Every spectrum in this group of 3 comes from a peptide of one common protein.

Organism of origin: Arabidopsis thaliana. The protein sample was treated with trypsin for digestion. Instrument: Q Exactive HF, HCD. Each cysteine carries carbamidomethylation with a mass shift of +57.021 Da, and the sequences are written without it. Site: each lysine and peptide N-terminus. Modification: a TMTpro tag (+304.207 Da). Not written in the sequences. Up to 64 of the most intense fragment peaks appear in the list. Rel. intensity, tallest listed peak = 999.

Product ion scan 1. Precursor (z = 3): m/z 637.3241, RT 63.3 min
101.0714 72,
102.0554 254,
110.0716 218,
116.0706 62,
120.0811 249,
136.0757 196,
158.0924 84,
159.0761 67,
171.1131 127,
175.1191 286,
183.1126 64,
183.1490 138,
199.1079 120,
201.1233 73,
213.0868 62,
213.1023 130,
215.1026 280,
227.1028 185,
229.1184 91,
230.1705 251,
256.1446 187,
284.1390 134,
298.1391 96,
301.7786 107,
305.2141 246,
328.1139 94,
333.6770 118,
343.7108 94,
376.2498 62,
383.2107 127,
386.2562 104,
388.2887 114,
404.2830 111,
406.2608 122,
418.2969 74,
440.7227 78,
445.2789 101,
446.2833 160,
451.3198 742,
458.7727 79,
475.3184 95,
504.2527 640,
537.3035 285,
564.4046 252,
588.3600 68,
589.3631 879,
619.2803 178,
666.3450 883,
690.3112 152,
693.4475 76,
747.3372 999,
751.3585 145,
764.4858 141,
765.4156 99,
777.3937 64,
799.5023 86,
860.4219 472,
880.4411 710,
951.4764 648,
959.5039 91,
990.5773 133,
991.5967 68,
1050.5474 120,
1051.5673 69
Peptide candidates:
#1 TMEVDAVIGADGANSR | very high, 99%
Assignments: 102.0554 is immonium E, 158.0924 is y1-NH3, 171.1131 is int AV, 175.1191 is y1, 201.1233 is int EV-CO, 215.1026 is int VD, 229.1184 is int EV, 305.2141 is tag ion, 406.2608 is b1, 504.2527 is y5, 537.3035 is b2, 619.2803 is y6, 666.3450 is b3, 690.3112 is y7, 747.3372 is y8, 765.4156 is b4, 860.4219 is y9, 880.4411 is b5, 951.4764 is b6, 1050.5474 is b7

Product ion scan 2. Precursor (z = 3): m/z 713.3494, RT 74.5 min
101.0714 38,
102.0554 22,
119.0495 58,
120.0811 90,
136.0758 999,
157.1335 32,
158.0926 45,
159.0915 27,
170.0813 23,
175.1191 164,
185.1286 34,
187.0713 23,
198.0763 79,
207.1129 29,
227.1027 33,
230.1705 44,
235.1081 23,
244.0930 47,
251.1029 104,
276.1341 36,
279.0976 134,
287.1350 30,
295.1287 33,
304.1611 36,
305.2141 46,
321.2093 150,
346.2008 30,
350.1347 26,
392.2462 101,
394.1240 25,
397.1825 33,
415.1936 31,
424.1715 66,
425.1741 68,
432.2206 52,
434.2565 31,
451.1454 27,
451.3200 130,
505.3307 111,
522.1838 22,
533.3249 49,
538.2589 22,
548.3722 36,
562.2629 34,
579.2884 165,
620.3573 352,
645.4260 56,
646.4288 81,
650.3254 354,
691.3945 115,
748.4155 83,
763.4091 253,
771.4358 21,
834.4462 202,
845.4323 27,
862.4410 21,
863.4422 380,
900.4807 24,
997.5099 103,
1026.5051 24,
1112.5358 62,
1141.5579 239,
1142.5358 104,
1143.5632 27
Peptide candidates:
#1 SIDAGDYDYAIAFQER | very high, 99%
Assignments: 101.0714 is immonium Q, 102.0554 is immonium E, 120.0811 is immonium F, 136.0758 is immonium Y, 157.1335 is int AI-CO, 158.0926 is y1-NH3, 175.1191 is y1, 185.1286 is int AI, 187.0713 is int DA, 207.1129 is int YA-CO, 235.1081 is int YA, 244.0930 is int DAG, 251.1029 is int DY-CO, 276.1341 is int FQ, 279.0976 is int DY, 287.1350 is y2-NH3, 304.1611 is y2, 305.2141 is tag ion, 350.1347 is int DYA, 392.2462 is b1, 394.1240 is int DYD, 415.1936 is y3-NH3, 432.2206 is y3, 451.1454 is int GDYD, 505.3307 is b2, 562.2629 is y4-NH3, 579.2884 is y4, 620.3573 is b3, 650.3254 is y5, 691.3945 is b4, 748.4155 is b5, 763.4091 is y6, 834.4462 is y7, 845.4323 is b6-H2O, 863.4422 is b6, 997.5099 is y8, 1026.5051 is b7, 1112.5358 is y9

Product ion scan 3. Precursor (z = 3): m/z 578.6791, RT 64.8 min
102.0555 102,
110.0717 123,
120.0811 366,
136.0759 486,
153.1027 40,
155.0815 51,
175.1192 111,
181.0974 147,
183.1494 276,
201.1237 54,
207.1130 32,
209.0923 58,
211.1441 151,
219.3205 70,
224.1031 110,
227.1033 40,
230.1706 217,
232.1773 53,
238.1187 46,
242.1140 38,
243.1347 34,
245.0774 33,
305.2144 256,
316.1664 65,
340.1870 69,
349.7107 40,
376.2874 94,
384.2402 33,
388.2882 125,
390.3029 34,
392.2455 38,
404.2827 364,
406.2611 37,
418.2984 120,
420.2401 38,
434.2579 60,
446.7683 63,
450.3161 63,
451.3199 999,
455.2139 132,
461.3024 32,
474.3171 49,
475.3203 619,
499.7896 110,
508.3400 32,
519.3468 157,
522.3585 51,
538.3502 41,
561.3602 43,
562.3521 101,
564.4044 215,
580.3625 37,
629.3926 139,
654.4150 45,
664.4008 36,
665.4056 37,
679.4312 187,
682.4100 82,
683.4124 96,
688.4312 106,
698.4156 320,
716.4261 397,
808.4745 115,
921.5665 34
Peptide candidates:
#1 VAPGSPLEDIK | very high, 99%
Assignments: 102.0555 is immonium E, 155.0815 is int PG, 183.1494 is int PL-CO, 211.1441 is int PL, 224.1031 is int PGS-H2O, 242.1140 is int PGS, 243.1347 is int LE, 245.0774 is int ED, 305.2144 is tag ion, 340.1870 is int PLE, 376.2874 is a1, 404.2827 is b1, 451.3199 is y1, 455.2139 is int PLED, 475.3203 is b2, 564.4044 is y2, 629.3926 is b4, 679.4312 is y3, 688.4312 is a5, 698.4156 is b5-H2O, 716.4261 is b5, 808.4745 is y4, 921.5665 is y5

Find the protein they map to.
Geranylgeranyl diphosphate reductase, chloroplastic (CHLP, Q9CA67).

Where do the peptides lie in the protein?
TMEVDAVIGADGANSR (202-217), SIDAGDYDYAIAFQER (221-236), VAPGSPLEDIK (433-443).

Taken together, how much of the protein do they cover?
Coverage: 43 of 467 residues, 9%.